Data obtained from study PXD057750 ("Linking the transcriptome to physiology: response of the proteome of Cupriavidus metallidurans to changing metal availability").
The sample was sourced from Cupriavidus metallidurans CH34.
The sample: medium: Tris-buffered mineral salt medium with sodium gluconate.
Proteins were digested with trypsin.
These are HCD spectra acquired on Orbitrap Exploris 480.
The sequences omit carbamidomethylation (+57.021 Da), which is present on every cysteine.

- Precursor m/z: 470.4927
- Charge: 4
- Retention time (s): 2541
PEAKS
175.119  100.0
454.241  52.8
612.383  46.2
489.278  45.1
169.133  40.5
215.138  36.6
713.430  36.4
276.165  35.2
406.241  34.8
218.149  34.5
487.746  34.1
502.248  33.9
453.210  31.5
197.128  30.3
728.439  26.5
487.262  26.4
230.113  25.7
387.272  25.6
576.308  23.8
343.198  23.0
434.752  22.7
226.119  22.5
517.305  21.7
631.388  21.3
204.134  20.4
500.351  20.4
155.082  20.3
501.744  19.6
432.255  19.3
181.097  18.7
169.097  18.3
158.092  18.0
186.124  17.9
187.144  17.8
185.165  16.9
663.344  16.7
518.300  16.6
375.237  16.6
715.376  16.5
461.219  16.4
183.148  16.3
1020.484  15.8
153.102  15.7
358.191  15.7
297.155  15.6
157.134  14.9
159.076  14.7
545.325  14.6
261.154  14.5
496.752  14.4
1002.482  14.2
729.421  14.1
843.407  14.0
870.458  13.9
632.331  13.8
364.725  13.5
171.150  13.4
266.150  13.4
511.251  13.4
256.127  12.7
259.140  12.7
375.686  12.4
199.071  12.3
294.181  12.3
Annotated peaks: y1-NH3 158.09, y1 175.12, a2 215.14, y2-NH3 259.14, y2 276.17, int. PVP 294.18, y3 375.24, y4 432.26, b8 2+ 461.22, y5 489.28, b9-H2O 2+ 501.74, b15 3+ 502.25, y6 576.31, y7 663.34, b9-H2O 1002.48, b9 1020.48
Putative peptide: EISYHGHPVPVSSGGVTR (99%)
PTMs: none | Molecular formula: C82H127N25O26 | Calculated mass: 1877.9384 Da | Error: +1.7 ppm | Explained intensity: 30% | Bond coverage: 9 of 17 | Species: Cupriavidus metallidurans | Precursor neutral mass: 1877.942 Da | Residues the ladder does not order: E1-P8, P10-V11